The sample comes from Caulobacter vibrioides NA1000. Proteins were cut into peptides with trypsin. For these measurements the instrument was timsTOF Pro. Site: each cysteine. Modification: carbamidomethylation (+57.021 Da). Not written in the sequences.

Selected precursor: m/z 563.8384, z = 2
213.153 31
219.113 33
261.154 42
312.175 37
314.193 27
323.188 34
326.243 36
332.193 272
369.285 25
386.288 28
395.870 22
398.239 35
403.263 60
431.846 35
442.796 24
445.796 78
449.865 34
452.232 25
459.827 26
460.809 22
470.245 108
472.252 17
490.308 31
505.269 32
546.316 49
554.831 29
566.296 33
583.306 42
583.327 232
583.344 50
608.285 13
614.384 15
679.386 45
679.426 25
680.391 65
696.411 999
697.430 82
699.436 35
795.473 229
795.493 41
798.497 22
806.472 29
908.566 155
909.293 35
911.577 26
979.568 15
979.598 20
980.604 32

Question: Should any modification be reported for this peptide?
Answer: Nope.

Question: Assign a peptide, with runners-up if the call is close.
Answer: {"FALVLLSAHR": "99%"}

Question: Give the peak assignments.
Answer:
696.411,y6
332.193,b3
583.327,y5
908.566,y8
470.245,y4
679.386,y6-NH3
795.493,y7
312.175,y2
326.243,internal-LVL
398.239,y7^2
219.113,b2
566.296,y5-NH3
490.308,y9^2
554.831,prec-H2O^2
452.232,y4-H2O
979.598,y9

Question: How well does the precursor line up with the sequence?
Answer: Calculated m/z: 563.8402; error: -3.2 ppm.

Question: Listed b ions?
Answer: b2 and b3.

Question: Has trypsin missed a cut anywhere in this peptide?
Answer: There are none.